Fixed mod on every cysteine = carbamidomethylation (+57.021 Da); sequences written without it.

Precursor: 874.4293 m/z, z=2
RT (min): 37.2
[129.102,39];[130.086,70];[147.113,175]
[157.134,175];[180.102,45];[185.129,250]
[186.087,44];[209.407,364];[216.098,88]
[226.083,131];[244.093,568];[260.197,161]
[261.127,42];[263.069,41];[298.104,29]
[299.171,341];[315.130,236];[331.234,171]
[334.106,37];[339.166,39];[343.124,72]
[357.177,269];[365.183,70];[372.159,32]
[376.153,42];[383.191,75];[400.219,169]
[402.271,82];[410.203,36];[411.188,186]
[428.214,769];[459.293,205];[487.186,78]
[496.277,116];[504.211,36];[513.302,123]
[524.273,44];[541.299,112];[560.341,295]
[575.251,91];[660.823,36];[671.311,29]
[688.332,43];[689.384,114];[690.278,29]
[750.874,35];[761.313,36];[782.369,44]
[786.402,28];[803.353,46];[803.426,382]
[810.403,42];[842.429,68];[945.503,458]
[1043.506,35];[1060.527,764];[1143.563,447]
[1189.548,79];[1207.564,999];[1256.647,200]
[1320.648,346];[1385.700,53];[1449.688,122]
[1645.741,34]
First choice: LANEIM[Oxidation]DAANETGAAIK, 99%
Modified residues: oxidation on M6
Calculated mass: 1746.8458 Da
Mass error: -1.0 ppm
Explained intensity: 89%
Backbone bonds with an ion: 14 of 16
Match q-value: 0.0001
Ions assigned:
129.102,y1-H2O+
130.086,y1-NH3+
147.113,y1+
157.134,a2+
185.129,b2+
186.087,internal-AN
216.098,internal-NE-CO
226.083,internal-NE-H2O
244.093,internal-NE
260.197,y2+
261.127,internal-IM[Oxidation]
263.069,internal-M[Oxidation]D
299.171,b3+
315.130,internal-ANE
331.234,y3+
334.106,internal-M[Oxidation]DA
339.166,internal-NEI-H2O
357.177,internal-NEI
376.153,internal-IM[Oxidation]D
400.219,a4+
402.271,y4+
410.203,b4-H2O+
411.188,b4-NH3+
428.214,b4+
459.293,y5+
504.211,internal-NEIM[Oxidation]
513.302,a5+
524.273,b5-NH3+
541.299,b5+
560.341,y6+
660.823,y13++
671.311,b6-NH3+
688.332,b6+
689.384,y7+
782.369,y15++
786.402,y8-NH3+
803.426,y8+
810.403,b8-CH4SO+
842.429,parent-CH4SO++
945.503,y10+
1043.506,y11-NH3+
1060.527,y11+
1143.563,y12-CH4SO+
1189.548,y12-H2O+
1207.564,y12+
1256.647,y13-CH4SO+
1320.648,y13+
1385.700,y14-CH4SO+
1449.688,y14+

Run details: The biological source of the sample is Synechocystis sp. PCC 6803 substr. GT-I. Experimental condition: strain: PCC 6803 substrain GT-I; material: cells; medium: BG-11; setting: turbidostat photobioreactor, artificial day-night light regime, 7% CO2. Proteins were proteolysed with trypsin. Mass spectrometer: Q Exactive HF. Fragmentation method: HCD.